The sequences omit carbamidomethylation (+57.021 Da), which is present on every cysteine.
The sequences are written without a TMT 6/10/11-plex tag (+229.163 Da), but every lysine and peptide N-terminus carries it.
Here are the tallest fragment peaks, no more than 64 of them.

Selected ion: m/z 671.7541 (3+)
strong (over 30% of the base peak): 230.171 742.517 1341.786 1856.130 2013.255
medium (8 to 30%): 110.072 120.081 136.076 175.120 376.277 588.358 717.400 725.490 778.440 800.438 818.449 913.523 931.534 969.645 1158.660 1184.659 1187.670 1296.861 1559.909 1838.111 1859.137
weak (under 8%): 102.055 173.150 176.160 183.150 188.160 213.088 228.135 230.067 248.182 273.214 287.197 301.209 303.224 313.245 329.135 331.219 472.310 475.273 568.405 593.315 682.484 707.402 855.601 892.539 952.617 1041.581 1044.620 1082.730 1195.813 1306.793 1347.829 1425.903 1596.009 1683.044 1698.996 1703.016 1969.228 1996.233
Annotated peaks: 175.120: y1+; 742.517: y4+; 855.601: y5+; 969.645: y6+; 1082.730: y7+; 1195.813: y8+; 1296.861: y9+; 1425.903: y10+; 1596.009: y12+; 1683.044: y13+; 331.219: b1+; 475.273: b3+; 588.358: b4+; 717.400: b5+; 818.449: b6+; 931.534: b7+; 1044.620: b8+; 1158.660: b9+; 725.490: y4-NH3+; 952.617: y6-NH3+; 800.438: b6-H2O+; 913.523: b7-H2O+; 303.224: a1+; 2013.255: p+; 568.405: internal-PIK; 102.055: immonium E; 230.171: intact tag
Candidate: TSGLETLLNIPIKR (99%)
Mods: only the fixed ones; Monoisotopic mass: 2012.2400 Da; Precursor mass error: +0.3 ppm; Explained intensity: 58%; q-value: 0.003; Organism: Homo sapiens; Termini: one end was not made by the enzyme

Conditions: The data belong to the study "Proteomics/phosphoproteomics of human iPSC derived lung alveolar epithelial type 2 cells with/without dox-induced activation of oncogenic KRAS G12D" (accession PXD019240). Source species: Homo sapiens. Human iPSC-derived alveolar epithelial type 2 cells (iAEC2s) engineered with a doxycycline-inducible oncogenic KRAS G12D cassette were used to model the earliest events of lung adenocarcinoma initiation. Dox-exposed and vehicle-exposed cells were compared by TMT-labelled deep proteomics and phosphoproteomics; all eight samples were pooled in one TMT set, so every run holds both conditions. Sample details: strain: iPSC line with NKX2-1 GFP and SFTPC tdTomato reporters; material: iPSC-derived alveolar epithelial type 2 cells; genotype: doxycycline-inducible KRAS G12D in AAVS1; extract: whole proteome; tmt mix: doxycycline vs vehicle. The protease here was trypsin. These spectra were measured on Q Exactive HF-X. Multiply charged fragments may be listed at their singly charged m/z, since the data were charge-deconvoluted.